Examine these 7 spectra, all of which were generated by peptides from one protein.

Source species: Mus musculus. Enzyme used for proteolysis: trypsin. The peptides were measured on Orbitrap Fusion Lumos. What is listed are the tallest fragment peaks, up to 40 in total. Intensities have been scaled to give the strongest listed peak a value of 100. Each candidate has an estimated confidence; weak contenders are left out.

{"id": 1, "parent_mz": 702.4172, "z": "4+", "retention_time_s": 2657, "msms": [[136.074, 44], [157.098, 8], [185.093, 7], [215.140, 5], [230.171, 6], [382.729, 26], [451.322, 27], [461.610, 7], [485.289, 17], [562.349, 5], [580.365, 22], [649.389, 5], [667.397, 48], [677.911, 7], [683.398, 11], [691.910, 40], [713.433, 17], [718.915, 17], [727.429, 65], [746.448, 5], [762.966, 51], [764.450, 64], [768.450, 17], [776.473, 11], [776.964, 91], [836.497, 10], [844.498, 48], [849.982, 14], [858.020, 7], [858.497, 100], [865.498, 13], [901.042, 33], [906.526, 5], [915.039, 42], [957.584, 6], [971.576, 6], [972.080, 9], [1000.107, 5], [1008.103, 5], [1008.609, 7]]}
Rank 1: (+304.21)-RREPLPSLEAVYLITPSEK(+304.21)
Probability correct: 99%
Fragment assignments: [(451.322, "y1"), (580.365, "y2"), (667.397, "y3"), (764.450, "y4"), (382.729, "y4++"), (865.498, "y5"), (691.910, "b9++"), (461.610, "b9+++"), (727.429, "b10++"), (485.289, "b10+++"), (776.964, "b11++"), (858.497, "b12++"), (915.039, "b13++"), (971.576, "b14++"), (562.349, "y2-H2O"), (649.389, "y3-H2O"), (683.398, "b9-NH3++"), (718.915, "b10-NH3++"), (768.450, "b11-NH3++"), (849.982, "b12-NH3++"), (906.526, "b13-NH3++"), (157.098, "internal PS-CO"), (185.093, "internal PS"), (215.140, "internal IT"), (136.074, "imm Y"), (972.080, "b14++ 13C")]

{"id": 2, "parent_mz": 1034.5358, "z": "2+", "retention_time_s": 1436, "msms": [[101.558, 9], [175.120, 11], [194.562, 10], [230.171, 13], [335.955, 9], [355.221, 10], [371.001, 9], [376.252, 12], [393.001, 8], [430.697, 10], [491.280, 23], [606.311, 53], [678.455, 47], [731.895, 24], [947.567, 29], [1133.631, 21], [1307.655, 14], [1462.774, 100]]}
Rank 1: (+304.21)-ADDPTMGEGPDK(+304.21)AR
Probability correct: 99%
Fragment assignments: [(175.120, "y1"), (678.455, "y3"), (947.567, "y6"), (1133.631, "y8"), (1462.774, "y11"), (731.895, "y11++"), (376.252, "b1"), (491.280, "b2"), (606.311, "b3")]

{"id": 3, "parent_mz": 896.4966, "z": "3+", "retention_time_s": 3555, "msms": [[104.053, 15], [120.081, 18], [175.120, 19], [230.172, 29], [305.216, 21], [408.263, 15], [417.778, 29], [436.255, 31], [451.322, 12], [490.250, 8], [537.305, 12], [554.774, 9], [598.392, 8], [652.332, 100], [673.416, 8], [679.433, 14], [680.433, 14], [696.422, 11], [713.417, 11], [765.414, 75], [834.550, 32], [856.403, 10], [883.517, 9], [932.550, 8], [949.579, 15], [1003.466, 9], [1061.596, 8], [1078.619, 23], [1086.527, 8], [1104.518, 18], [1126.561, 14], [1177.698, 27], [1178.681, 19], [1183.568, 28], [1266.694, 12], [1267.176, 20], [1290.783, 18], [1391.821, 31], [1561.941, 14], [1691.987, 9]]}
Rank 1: (+304.21)-MTDIMTEGITIVEDINK(+304.21)R
Probability correct: 99%
Fragment assignments: [(175.120, "y1"), (834.550, "y4"), (417.778, "y4++"), (949.579, "y5"), (1078.619, "y6"), (1177.698, "y7"), (1290.783, "y8"), (1391.821, "y9"), (696.422, "y9++"), (1561.941, "y11"), (436.255, "b1"), (537.305, "b2"), (652.332, "b3"), (765.414, "b4"), (1126.561, "b7"), (1183.568, "b8"), (932.550, "y5-NH3"), (1061.596, "y6-NH3"), (408.263, "a1"), (104.053, "imm M"), (305.216, "cleaved tag")]
Further peaks fit a co-eluting peptide: (+304.21)-YADDSFTPAFVSTVGIDFK(+304.21)/3 at m/z 896.81, with y1 451.322, y2 598.392, y3 713.417, b5 856.403, b6 1003.466, b7 1104.518

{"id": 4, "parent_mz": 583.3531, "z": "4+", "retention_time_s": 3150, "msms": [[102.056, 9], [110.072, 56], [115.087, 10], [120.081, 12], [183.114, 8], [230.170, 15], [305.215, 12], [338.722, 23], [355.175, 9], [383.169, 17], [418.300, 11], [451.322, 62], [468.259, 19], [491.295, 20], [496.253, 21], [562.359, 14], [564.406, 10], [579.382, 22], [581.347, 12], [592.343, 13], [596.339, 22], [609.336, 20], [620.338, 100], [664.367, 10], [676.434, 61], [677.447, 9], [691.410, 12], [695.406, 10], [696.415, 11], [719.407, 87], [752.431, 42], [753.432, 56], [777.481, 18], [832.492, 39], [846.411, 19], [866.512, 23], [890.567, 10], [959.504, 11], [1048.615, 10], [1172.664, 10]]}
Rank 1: (+304.21)-WEVLIGSTHILTPQK(+304.21)
Probability correct: 99%
Fragment assignments: [(451.322, "y1"), (579.382, "y2"), (676.434, "y3"), (338.722, "y3++"), (777.481, "y4"), (890.567, "y5"), (491.295, "b1"), (620.338, "b2"), (719.407, "b3"), (832.492, "b4"), (664.367, "b9++"), (562.359, "y2-NH3"), (1172.664, "b8-H2O"), (592.343, "a2"), (691.410, "a3"), (383.169, "internal GSTH"), (102.056, "imm E"), (110.072, "imm H"), (305.215, "cleaved tag")]

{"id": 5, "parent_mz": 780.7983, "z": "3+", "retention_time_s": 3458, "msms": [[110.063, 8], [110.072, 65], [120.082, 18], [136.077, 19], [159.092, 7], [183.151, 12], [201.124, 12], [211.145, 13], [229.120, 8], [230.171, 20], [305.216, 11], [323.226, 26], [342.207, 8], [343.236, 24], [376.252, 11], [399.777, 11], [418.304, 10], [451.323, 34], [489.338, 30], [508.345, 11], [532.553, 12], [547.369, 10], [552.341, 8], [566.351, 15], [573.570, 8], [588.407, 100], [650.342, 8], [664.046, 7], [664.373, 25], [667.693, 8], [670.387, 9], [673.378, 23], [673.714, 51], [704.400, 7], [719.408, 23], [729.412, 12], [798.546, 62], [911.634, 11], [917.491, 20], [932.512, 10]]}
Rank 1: (+304.21)-AIVPILLDANVSTYDK(+304.21)
Probability correct: 99%
Fragment assignments: [(451.323, "y1"), (566.351, "y2"), (729.412, "y3"), (917.491, "y5"), (376.252, "b1"), (489.338, "b2"), (588.407, "b3"), (798.546, "b5"), (911.634, "b6"), (342.207, "internal LLD"), (552.341, "internal PILLD"), (136.077, "imm Y"), (305.216, "cleaved tag")]

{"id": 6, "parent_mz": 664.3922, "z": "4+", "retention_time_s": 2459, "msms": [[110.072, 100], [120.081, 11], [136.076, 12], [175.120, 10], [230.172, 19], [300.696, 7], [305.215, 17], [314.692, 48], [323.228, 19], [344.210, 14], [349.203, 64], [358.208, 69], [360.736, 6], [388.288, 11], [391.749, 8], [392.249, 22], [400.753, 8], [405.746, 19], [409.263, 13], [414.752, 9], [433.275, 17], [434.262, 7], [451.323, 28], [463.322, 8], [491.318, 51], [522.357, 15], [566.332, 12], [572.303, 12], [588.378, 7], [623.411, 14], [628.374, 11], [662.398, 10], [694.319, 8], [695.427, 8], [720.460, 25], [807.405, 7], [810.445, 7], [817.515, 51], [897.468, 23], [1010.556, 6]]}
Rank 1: (+304.21)-SVHSLISDFK(+304.21)DPPTAK(+304.21)
Probability correct: 99%
Fragment assignments: [(451.323, "y1"), (522.357, "y2"), (623.411, "y3"), (720.460, "y4"), (360.736, "y4++"), (817.515, "y5"), (409.263, "y5++"), (392.249, "b1"), (491.318, "b2"), (628.374, "b3"), (314.692, "b3++"), (358.208, "b4++"), (414.752, "b5++"), (400.753, "y5-NH3++"), (349.203, "b4-H2O++"), (405.746, "b5-H2O++"), (463.322, "a2"), (110.072, "imm H"), (120.081, "imm F"), (305.215, "cleaved tag")]

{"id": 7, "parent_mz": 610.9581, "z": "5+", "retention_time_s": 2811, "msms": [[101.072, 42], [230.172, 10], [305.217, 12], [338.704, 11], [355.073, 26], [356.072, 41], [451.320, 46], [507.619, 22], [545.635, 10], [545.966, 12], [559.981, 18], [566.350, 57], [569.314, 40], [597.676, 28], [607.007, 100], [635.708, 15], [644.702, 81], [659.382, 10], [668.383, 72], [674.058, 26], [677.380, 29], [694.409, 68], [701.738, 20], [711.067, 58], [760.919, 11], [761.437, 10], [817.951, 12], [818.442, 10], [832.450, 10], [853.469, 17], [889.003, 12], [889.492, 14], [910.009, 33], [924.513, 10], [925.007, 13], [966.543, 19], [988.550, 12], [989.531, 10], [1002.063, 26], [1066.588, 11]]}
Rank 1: (+304.21)-YRGEYK(+304.21)DNALLAQLIQDK(+304.21)
Probability correct: 99%
Fragment assignments: [(451.320, "y1"), (566.350, "y2"), (694.409, "y3"), (760.919, "b7++"), (507.619, "b7+++"), (817.951, "b8++"), (545.635, "b8+++"), (853.469, "b9++"), (569.314, "b9+++"), (910.009, "b10++"), (607.007, "b10+++"), (966.543, "b11++"), (644.702, "b11+++"), (1002.063, "b12++"), (668.383, "b12+++"), (711.067, "b13+++"), (677.380, "y3-NH3"), (338.704, "y3-H2O++"), (101.072, "imm Q"), (305.217, "cleaved tag"), (545.966, "b8+++ 13C")]

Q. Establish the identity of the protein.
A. Syntaxin-binding protein 1 (Stxbp1, O08599).

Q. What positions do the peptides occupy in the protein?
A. MTDIMTEGITIVEDINKR (47-64), RREPLPSLEAVYLITPSEK (64-82), SVHSLISDFKDPPTAK (83-98), YRGEYKDNALLAQLIQDK (191-208), ADDPTMGEGPDKAR (214-227), AIVPILLDANVSTYDK (389-404), WEVLIGSTHILTPQK (563-577).

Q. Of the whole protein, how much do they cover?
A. 115 of 594 residues; coverage 19%.